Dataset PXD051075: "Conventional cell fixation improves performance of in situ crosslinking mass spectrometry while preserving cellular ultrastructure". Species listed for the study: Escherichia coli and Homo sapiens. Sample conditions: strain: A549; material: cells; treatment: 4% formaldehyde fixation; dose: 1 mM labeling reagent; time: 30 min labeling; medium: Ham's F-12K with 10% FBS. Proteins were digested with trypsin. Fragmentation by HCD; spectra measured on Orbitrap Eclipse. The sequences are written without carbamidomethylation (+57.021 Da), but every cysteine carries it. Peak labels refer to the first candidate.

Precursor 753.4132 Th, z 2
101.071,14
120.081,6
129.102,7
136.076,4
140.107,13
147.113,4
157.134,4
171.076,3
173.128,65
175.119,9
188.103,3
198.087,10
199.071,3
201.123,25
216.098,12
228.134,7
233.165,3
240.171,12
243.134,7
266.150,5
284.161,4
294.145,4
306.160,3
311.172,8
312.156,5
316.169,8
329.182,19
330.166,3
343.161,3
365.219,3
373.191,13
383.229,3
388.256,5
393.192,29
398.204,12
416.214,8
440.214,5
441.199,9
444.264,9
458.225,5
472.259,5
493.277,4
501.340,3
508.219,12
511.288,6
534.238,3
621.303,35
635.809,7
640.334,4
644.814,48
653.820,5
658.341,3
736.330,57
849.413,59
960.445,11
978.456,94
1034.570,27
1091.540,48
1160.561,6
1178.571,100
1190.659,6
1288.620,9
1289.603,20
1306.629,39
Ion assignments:
- y1-H2O, 129.102
- immonium Y, 136.076
- y1, 147.113
- a1, 157.134
- b2, 316.169
- b3, 373.191
- y3, 388.256
- a4, 444.264
- b4, 472.259
- y4, 501.340
- y8, 1034.570
- y10, 1190.659
First choice: K(+56.03)MGVPYCIIK(+56.03)GK (very low)
Neutral mass: 1504.812 Da